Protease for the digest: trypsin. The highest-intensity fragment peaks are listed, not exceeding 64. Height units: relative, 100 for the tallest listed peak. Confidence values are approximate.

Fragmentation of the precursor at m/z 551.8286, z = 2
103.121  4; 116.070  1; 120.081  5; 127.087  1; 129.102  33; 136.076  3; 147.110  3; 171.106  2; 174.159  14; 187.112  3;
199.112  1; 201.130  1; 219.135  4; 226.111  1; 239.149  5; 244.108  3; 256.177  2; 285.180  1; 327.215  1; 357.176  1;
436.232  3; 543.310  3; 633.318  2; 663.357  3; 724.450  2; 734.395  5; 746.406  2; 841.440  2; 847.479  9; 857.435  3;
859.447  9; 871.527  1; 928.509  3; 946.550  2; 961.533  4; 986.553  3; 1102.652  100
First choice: VRIAINGFGR (prob. 99%)
Mods: none
Elemental formula: C49H83N17O12
Monoisotopic mass: 1101.6407 Da
Error: +1.8 ppm
Share of listed intensity explained: 57%
Neutral mass: 1101.643 Da
Residues the ladder does not order: V1-R2, I5-N6, F8-R10
Fragment ions: {"120.081": "immonium F", "239.149": "b2-NH3", "256.177": "b2", "436.232": "y4", "543.310": "p-NH3++", "663.357": "y6", "724.450": "b7", "734.395": "y7", "847.479": "y8", "986.553": "y9-NH3", "1102.652": "p"}